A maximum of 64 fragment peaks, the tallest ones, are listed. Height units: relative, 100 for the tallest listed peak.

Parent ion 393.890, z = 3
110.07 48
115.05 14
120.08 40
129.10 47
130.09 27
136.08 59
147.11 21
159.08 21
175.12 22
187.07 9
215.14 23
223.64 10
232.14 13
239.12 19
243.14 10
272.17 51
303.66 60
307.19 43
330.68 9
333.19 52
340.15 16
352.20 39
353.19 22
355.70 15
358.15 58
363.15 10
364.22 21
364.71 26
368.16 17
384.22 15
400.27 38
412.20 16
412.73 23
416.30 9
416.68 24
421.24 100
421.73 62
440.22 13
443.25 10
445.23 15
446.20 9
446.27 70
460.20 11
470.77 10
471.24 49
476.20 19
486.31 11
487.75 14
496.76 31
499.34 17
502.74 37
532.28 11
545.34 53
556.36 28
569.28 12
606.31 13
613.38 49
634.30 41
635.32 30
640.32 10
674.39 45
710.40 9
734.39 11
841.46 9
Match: THLPEGVLTGR (0.98)
Modifications: none
Formula: C51H86N16O16
Calculated mass: 1178.6408 Da
Protein: Acetyl-coenzyme A carboxylase carboxyl transferase subunit beta (accD, A0A8S0X670)
Order not shown by the fragments: T1-H2, P4-G6
Fragment matches:
110.07 48 H immonium
115.05 14 ?
120.08 40 ?
129.10 47 ?
130.09 27 ?
136.08 59 ?
147.11 21 ?
159.08 21 ?
175.12 22 y_1
187.07 9 ?
215.14 23 ?
223.64 10 y_4^2
232.14 13 y_2
239.12 19 b_2
243.14 10 ?
272.17 51 ?
303.66 60 ?
307.19 43 ?
330.68 9 ?
333.19 52 y_3
340.15 16 ?
352.20 39 b_3
353.19 22 ?
355.70 15 ?
358.15 58 ?
363.15 10 ?
364.22 21 ?
364.71 26 ?
368.16 17 ?
384.22 15 ?
400.27 38 ?
412.20 16 ?
412.73 23 ?
416.30 9 ?
416.68 24 ?
421.24 100 ?
421.73 62 ?
440.22 13 ?
443.25 10 ?
445.23 15 ?
446.20 9 ?
446.27 70 y_4
460.20 11 ?
470.77 10 ?
471.24 49 ?
476.20 19 ?
486.31 11 ?
487.75 14 ?
496.76 31 ?
499.34 17 ?
502.74 37 ?
532.28 11 ?
545.34 53 y_5
556.36 28 ?
569.28 12 ?
606.31 13 ?
613.38 49 ?
634.30 41 ?
635.32 30 b_6
640.32 10 ?
674.39 45 ?
710.40 9 ?
734.39 11 b_7
841.46 9 ?
Looks chimeric with: GYHLYVGGNGGVKPR [z=4] - 272.17 is y_2, 358.15 is b_3, 400.27 is y_3, 471.24 is b_4, 499.34 is y_4, 556.36 is y_5, 613.38 is y_6, 634.30 is b_5, 841.46 is y_9

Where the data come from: The analysed material came from Acididesulfobacillus acetoxydans. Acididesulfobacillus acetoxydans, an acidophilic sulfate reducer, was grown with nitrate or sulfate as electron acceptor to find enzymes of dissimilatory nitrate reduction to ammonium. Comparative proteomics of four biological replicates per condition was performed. Recorded for this sample: strain: DSM 29876; material: cells; medium: anoxic basal medium with glycerol and yeast extract; time: mid-exponential phase; treatment: nitrate as electron acceptor (20 mM nitrate). The digestion used trypsin. Note that the data were acquired on Orbitrap Exploris 480 with HCD fragmentation.